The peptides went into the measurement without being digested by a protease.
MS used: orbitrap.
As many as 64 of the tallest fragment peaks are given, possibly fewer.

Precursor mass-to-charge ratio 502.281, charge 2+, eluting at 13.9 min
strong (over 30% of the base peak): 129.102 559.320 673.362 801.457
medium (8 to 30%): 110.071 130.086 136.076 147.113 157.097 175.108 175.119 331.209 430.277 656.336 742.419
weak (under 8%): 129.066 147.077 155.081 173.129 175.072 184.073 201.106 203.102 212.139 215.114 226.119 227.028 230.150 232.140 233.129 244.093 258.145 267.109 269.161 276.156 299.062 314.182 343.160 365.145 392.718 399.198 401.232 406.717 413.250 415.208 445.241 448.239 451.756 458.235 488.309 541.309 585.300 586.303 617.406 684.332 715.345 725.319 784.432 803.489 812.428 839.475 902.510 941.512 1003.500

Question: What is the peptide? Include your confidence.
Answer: TTKNEVVGR
ID confidence: 99%
Not ruled out: nothing close

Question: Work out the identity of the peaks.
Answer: 129.10 -> int. VG-CO; 157.10 -> int. VG; 175.11 -> a2; 175.12 -> y1; 203.10 -> b2; 212.14 -> int. TK-H2O; 215.11 -> y2-NH3; 230.15 -> int. TK; 232.14 -> y2; 244.09 -> int. NE; 314.18 -> y3-NH3; 331.21 -> y3; 343.16 -> int. NEV; 392.72 -> y7-NH3++; 401.23 -> y7++; 413.25 -> y4-NH3; 430.28 -> y4; 445.24 -> b4; 451.76 -> y8++; 541.31 -> y5-H2O; 559.32 -> y5; 784.43 -> y7-NH3; 801.46 -> y7; 902.51 -> y8

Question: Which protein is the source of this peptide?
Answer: Synaptotagmin-11 (SYT11, Q9BT88), residues 387 to 395.

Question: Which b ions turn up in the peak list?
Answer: b2 and b4.

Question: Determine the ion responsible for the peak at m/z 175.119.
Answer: That peak, m/z 175.119, is y1: the last residue (R), charge 1+.

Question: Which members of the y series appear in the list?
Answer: y1, y2, y3, y4, y5, y7 and y8.